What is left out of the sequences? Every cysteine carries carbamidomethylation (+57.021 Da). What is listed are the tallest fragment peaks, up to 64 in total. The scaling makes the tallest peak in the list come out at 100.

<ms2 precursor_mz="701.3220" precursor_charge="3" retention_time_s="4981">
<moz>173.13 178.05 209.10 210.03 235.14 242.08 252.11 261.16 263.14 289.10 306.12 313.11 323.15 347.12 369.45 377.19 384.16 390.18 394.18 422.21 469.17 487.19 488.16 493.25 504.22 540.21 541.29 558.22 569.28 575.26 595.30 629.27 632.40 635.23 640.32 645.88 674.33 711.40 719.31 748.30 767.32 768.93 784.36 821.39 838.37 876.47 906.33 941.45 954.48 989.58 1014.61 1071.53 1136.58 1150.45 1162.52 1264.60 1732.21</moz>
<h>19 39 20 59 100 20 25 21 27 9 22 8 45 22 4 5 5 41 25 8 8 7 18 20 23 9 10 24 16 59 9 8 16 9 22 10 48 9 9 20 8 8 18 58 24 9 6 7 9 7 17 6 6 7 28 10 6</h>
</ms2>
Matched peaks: 390.18 y3 +HAY, 504.22 y4 +N, 575.26 y5 +A, 674.33 y6 +V, 821.39 y7 +F, 1264.60 y12, 263.14 b2 +YV, 767.32 b8, 838.37 b9 +A, 235.14 a2, 323.15 int(ANH), 347.12 int(SSGD), 394.18 int(ANHA)
Best candidate: YVSSGDSAAAGDSLFVANHAY
Est. probability: 90%
Alternative assignments: nothing close
Mods: none; Chemical formula: C92H132N24O33; Calculated monoisotopic mass: 2100.9389 Da; Mass error: +2.5 ppm; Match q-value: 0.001; Neutral mass: 2100.944 Da; Stretches of unproven order: Y1-V2, S3-A8, A10-L14, H19-Y21

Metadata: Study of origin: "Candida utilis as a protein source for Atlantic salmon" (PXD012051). The biological material was derived from Salmo salar. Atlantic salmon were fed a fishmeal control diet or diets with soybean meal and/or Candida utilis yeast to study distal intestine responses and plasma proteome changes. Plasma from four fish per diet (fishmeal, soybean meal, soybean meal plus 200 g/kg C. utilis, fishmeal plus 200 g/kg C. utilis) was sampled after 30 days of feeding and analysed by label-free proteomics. Experimental condition: material: blood plasma. Proteins were proteolysed with trypsin. Instrument: Q Exactive.